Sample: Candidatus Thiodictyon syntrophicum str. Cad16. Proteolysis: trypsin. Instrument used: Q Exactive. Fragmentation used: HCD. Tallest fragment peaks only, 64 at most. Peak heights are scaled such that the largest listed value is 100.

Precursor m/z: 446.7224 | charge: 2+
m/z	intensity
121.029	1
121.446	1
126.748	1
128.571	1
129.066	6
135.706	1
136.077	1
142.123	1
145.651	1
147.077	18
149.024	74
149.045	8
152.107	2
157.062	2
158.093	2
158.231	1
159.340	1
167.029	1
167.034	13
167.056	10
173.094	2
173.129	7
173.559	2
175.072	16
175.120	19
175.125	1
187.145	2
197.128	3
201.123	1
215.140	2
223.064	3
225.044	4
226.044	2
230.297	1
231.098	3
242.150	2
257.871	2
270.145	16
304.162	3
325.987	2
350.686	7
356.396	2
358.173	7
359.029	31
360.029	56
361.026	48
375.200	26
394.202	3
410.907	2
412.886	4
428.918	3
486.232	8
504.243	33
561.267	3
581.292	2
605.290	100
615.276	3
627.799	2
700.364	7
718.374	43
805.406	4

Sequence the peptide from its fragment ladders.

Precursor m/z 446.7224, charge 2+, neutral mass 891.430 Da.

The y series goes from the C-terminus, and its starting value is water plus a proton (19.018):
y1 175.120: +156.102 = R
y2 304.162: +129.042 = E
y3 375.200: +71.038 = A
y4 504.243: +129.043 = E
y5 605.290: +101.047 = T
y6 718.374: +113.084 = L/I
y7 805.406: +87.032 = S
Beyond the last y ion, up to the whole peptide (MH+): 87.03 = S

Answer: the peptide is SSLTEAER, with calculated mass 891.430 Da. The steps do not tell L from I, so the letters chosen there are not shown by the ladders.

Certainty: 99%
Fragment annotation:
- 175.120: y1
- 304.162: y2
- 375.200: y3
- 504.243: y4
- 605.290: y5
- 718.374: y6
- 805.406: y7
- 175.072: b2
- 158.093: y1-NH3
- 358.173: y3-NH3
- 486.232: y4-H2O
- 700.364: y6-H2O
- 350.686: y6-H2O²⁺
- 394.202: y7-H2O²⁺
- 157.062: b2-H2O
- 270.145: b3-H2O
- 147.077: a2
- 173.129: int(SL-CO)
- 187.145: int(LT-CO)
- 197.128: int(LT-H2O)
- 201.123: int(SL)
- 215.140: int(LT)
- 231.098: int(TE)